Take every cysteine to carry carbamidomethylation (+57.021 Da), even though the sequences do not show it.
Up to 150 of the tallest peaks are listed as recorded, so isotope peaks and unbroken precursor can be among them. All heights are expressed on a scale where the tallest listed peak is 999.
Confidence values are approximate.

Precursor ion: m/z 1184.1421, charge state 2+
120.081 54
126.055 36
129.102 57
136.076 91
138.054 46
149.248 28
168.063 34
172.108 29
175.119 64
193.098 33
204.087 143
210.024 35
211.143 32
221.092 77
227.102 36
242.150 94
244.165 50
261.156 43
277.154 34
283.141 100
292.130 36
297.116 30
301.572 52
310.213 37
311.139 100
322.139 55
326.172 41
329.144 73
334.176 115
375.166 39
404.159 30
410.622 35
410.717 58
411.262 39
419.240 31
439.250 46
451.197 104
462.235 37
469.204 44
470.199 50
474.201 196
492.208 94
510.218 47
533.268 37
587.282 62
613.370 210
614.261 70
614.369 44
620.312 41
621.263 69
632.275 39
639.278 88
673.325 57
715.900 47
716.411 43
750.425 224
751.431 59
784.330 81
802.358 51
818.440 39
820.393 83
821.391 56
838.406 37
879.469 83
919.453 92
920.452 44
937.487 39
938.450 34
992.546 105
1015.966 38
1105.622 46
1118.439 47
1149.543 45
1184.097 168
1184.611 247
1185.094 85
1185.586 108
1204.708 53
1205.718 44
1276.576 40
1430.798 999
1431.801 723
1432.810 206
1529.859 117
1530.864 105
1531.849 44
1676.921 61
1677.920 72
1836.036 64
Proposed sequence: GYLQAGTFVPEVIIEHPELVR
How sure: 0.99
PTMs: none
Chemical formula: C110H171N27O31
Monoisotopic mass: 2366.2634 Da
Bond coverage: 14 of 20
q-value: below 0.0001
Protein match: Hcy-binding domain-containing protein (DPMN_160246, A0A9D4INK9)
Position in protein: 31-51
Residues the ladder does not order: G1-Y2, G6-T7, P10-E11, P17-V20
Matched peaks: 120.081 imm F, 136.076 imm Y, 175.119 y1, 193.098 a2, 221.092 b2, 227.102 internal PE, 242.150 internal LQ, 277.154 internal YL, 326.172 internal VPE, 334.176 b3, 462.235 b4, 533.268 b5, 613.370 y5, 614.369 y5 isotope, 673.325 b7-H2O, 715.900 y12(2+), 750.425 y6, 751.431 y6 isotope, 820.393 b8-H2O, 821.391 b8-H2O isotope, 838.406 b8, 879.469 y7, 919.453 b9-H2O, 920.452 b9-H2O isotope, 937.487 b9, 992.546 y8, 1105.622 y9, 1204.708 y10, 1205.718 y10 isotope, 1430.798 y12, 1431.801 y12 isotope, 1432.810 y12 2nd isotope, 1529.859 y13, 1530.864 y13 isotope, 1676.921 y14, 1677.920 y14 isotope

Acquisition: Sample from Dreissena rostriformis bugensis. Digestive gland lysed in urea/thiourea/CHAPS buffer, sonicated, reduced, alkylated and trypsin-digested in solution; nano-LC on PepMap C18 (50 cm) with 170 min gradient; Q Exactive HF-X data-dependent acquisition, top 15. Recorded for this sample: material: digestive gland. Peptides were generated by digestion with trypsin. Mass spectrometer: Q Exactive HF-X.